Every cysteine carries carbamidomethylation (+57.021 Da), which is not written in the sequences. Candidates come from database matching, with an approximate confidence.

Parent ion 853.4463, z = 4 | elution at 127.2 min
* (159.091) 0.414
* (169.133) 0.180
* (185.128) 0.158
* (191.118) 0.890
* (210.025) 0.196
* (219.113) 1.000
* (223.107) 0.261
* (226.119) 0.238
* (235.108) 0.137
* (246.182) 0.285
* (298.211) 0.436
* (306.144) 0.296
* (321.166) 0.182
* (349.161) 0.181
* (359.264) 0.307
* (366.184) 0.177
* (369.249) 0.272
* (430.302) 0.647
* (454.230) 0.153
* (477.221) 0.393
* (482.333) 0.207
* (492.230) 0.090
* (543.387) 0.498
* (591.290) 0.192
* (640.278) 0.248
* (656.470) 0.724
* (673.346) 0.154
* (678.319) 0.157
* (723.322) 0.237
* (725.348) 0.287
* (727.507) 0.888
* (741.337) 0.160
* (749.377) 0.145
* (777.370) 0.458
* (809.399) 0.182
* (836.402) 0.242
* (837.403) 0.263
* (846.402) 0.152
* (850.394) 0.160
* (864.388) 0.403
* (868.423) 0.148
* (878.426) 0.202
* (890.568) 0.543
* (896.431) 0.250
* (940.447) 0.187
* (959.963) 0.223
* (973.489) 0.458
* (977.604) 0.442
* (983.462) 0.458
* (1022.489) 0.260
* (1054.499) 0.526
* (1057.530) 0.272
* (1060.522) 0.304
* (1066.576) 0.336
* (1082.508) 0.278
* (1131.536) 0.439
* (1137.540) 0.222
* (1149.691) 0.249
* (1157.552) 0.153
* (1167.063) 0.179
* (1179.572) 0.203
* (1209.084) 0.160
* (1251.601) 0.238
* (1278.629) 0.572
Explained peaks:
y2	246.182
y3	359.264
y4	430.302
y5	543.387
y6	656.470
y7	727.507
y8	890.568
y9	977.604
y11	1149.691
y20^2+	1066.576
b2	219.113
b3	306.144
b8	896.431
b9	1082.508
b10	1179.572
b11	1278.629
b8-H2O	878.426
b19-H2O^2+	1057.530
b21-H2O^2+	1157.552
b23-H2O^2+	1251.601
a2	191.118
internal AL	185.128
internal PQ	226.119
internal YA	235.108
internal ALL	298.211
internal PGGH	349.161
internal ALLA	369.249
internal PQLD	454.230
internal PGGHQ	477.221
internal PQLDH	591.290
internal PQLDHW	777.370
imm W	159.091
What it could be: {"FASPQLDHWPVPGGHQYTLEATSYALLALVK isolated at M+1": 0.80, "FASPQLDHWPVPGGHQ(+0.98)YTLEATSYALLALVK": 0.05}

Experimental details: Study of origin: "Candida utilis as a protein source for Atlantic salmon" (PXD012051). The sample was sourced from Salmo salar. Sample details: material: blood plasma. The digesting enzyme was trypsin. Instrument for these spectra: Q Exactive.